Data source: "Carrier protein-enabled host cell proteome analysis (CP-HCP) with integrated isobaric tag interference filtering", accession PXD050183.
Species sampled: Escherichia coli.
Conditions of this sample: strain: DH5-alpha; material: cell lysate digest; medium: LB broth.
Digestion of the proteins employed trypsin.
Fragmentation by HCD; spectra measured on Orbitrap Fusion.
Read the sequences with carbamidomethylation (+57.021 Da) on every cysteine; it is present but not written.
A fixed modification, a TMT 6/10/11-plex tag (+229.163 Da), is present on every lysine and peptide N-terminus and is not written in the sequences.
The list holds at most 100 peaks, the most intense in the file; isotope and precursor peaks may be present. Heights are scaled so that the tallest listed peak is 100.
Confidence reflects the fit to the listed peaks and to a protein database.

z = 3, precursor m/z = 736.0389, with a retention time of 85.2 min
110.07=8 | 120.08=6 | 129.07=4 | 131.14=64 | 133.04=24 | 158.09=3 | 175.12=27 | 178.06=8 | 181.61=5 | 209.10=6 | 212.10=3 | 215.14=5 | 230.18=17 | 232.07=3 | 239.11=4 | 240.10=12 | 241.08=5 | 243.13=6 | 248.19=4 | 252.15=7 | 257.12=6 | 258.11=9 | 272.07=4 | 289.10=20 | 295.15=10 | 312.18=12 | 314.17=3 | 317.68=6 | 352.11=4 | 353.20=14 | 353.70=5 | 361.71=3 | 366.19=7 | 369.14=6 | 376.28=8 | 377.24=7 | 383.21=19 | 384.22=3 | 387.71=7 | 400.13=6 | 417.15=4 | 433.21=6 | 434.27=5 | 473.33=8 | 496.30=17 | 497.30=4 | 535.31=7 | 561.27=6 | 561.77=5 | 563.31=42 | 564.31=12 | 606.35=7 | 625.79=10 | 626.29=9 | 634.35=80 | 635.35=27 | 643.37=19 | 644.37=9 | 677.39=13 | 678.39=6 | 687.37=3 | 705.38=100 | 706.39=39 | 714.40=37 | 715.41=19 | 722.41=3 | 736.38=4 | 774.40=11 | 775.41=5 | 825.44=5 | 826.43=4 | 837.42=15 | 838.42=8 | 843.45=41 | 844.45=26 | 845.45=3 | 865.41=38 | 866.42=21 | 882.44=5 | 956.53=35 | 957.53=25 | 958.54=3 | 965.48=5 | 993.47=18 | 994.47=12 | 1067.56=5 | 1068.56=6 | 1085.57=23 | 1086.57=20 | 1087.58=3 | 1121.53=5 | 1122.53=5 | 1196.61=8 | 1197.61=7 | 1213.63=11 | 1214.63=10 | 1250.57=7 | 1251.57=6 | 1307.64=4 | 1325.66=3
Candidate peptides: {"FGEAACQQELEAFLAHR": "99%"}
Mods: only the fixed ones; Elemental formula: C94[13C]4H149N26[15N]O29S; Calculated mass: 2205.0840 Da; Mass error: +4.9 ppm; Matched intensity: 82%; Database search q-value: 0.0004; Protein: Adenosine deaminase (add, Q8X661); Residues: 144-160; Protein's organism: Escherichia coli; Precursor neutral mass: 2205.095 Da; Cleavage: one end was not made by the enzyme; Residues the ladder does not order: F1-G2
Annotation:
- 175.12: y1 +R
- 312.18: y2 +H
- 383.21: y3 +A
- 496.30: y4 +L
- 643.37: y5 +F
- 714.40: y6 +A
- 843.45: y7 +E
- 956.53: y8 +L
- 1085.57: y9 +E
- 1213.63: y10 +Q
- 434.27: b2 +FG
- 563.31: b3 +E
- 634.35: b4 +A
- 705.38: b5 +A
- 865.41: b6 +C
- 993.47: b7 +Q
- 1121.53: b8 +Q
- 1250.57: b9 +E
- 158.09: y1-NH3
- 295.15: y2-NH3
- 366.19: y3-NH3
- 825.44: y7-H2O
- 1067.56: y9-H2O
- 1068.56: y9-NH3
- 1196.61: y10-NH3
- 687.37: b5-H2O
- 535.31: a3
- 837.42: a6
- 965.48: a7
- 209.10: internal-AH
- 215.14: internal-EL-CO
- 232.07: internal-AC
- 240.10: internal-QE-H2O
- 243.13: internal-EL
- 257.12: internal-QQ
- 258.11: internal-QE
- 289.10: internal-CQ
- 314.17: internal-LEA
- 417.15: internal-CQQ
- 110.07: Imm-H
- 120.08: Imm-F
- 133.04: Imm-C(cam)
- 131.14: reporter
- 384.22: y3 M+1
- 497.30: y4 M+1
- 564.31: b3 M+1
- 635.35: b4 M+1
- 644.37: y5 M+1
- 706.39: b5 M+1
- 715.41: y6 M+1
- 826.43: y7-H2O M+1
- 838.42: a6 M+1
- 844.45: y7 M+1
- 845.45: y7 M+2
- 866.42: b6 M+1
- 957.53: y8 M+1
- 958.54: y8 M+2
- 994.47: b7 M+1
- 1086.57: y9 M+1
- 1087.58: y9 M+2
- 1122.53: b8 M+1
- 1197.61: y10-NH3 M+1
- 1214.63: y10 M+1
- 1251.57: b9 M+1